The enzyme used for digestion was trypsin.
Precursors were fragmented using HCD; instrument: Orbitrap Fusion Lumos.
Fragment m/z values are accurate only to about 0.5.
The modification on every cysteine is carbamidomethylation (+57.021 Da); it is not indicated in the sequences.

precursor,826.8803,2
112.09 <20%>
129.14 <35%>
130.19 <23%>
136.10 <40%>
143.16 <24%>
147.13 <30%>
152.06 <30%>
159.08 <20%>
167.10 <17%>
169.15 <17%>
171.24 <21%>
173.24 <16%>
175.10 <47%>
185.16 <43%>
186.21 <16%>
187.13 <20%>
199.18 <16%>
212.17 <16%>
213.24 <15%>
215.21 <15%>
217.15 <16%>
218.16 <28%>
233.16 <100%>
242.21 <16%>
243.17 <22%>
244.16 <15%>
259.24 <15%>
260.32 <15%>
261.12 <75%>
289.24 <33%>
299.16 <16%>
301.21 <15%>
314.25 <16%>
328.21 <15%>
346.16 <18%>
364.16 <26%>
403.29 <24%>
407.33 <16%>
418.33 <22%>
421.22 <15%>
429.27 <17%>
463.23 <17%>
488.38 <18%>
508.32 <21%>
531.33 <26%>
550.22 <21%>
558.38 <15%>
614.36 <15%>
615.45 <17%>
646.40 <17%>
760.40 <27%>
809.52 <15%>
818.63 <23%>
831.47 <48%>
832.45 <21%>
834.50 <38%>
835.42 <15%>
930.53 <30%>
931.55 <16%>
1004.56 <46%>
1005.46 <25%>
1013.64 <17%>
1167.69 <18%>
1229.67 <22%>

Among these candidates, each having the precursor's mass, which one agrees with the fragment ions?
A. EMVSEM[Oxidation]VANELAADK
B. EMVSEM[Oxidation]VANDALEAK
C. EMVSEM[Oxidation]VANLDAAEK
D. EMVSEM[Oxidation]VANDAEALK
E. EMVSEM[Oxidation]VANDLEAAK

Answer: E
Per candidate, the matched b and y ions number 6 for A, 8 for B, 7 for C, 8 for D and 10 for E.

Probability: 99%
Labelled peaks:
233.16 a2
261.12 b2
831.47 y8
129.14 y1-H2O
289.24 y3
930.53 y9
147.13 y1
218.16 y2
760.40 y7
531.33 y5
418.33 y4
243.17 b2-H2O
832.45 y8 isotope
429.27 b4-H2O
646.40 y6
931.55 y9 isotope